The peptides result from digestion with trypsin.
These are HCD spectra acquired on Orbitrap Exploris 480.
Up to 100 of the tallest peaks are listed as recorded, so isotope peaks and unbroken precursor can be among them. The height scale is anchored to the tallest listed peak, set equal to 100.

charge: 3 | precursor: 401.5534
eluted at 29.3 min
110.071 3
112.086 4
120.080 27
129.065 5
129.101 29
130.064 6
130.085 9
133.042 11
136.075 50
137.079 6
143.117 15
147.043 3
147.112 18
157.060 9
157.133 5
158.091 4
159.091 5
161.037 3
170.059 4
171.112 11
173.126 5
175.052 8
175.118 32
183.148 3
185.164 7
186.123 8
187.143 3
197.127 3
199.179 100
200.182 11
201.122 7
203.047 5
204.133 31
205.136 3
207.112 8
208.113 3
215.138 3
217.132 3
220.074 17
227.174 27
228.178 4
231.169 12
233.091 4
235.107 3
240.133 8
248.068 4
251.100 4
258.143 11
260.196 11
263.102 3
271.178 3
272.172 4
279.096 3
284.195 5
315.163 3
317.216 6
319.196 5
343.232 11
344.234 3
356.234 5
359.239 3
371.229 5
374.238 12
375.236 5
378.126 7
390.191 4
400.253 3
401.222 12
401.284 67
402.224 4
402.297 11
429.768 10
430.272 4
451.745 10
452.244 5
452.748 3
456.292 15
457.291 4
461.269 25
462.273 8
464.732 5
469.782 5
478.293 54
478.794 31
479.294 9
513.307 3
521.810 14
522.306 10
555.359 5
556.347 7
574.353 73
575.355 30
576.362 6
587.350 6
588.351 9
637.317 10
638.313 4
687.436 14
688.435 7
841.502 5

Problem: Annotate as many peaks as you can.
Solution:
112.086: imm. R-NH3
120.080: imm. F
133.042: a1
158.091: y1-NH3
175.118: y1
220.074: a2
248.068: b2
319.196: y8+++
356.234: y6++
359.239: y3
429.768: y7++
430.272: y7++ 13C
456.292: y4
457.291: y4 13C
469.782: y8-NH3++
478.293: y8++
478.794: y8++ 13C
479.294: y8++ 13C2
521.810: y9++
522.306: y9++ 13C
555.359: y5
841.502: y7-NH3

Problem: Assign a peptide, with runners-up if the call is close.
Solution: C[+57.0215]SPFRVPIAR, probability 0.99